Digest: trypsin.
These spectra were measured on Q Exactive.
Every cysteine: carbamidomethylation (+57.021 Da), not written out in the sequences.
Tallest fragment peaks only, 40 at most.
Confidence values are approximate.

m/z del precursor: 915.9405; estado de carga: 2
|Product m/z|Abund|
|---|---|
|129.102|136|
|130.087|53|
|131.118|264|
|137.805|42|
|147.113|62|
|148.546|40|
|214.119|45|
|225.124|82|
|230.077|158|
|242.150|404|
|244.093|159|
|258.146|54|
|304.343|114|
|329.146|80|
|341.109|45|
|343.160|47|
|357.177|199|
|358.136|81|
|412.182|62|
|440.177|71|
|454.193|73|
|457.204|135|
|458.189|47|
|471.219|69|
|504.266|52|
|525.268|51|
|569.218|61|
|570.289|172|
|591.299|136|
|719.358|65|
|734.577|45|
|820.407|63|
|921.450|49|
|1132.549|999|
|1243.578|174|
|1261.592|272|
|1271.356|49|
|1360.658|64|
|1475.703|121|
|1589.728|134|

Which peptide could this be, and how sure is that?
IQDNVEPNTTQSDLEK - 0.99

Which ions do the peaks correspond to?
129.102 y1-H2O
130.087 y1-NH3
147.113 y1
214.119 internal NV
225.124 b2-NH3
230.077 internal DN
242.150 b2
244.093 internal QD
258.146 y2-H2O
329.146 internal DNV
343.160 internal NVE
357.177 b3
358.136 internal QDN
454.193 b4-NH3
457.204 internal QDNV
458.189 internal DNVE
471.219 b4
504.266 y4
570.289 b5
591.299 y5
719.358 y6
820.407 y7
921.450 y8
1132.549 y10
1243.578 y11-H2O
1261.592 y11
1360.658 y12
1589.728 y14

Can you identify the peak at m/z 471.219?
m/z 471.219 is b4: the first 4 residues (IQDN), charge 1+.

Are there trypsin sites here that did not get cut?
It has none.

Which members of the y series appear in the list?
y1, y4, y5, y6, y7, y8, y10, y11, y12 and y14.

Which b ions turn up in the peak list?
b2, b3, b4 and b5.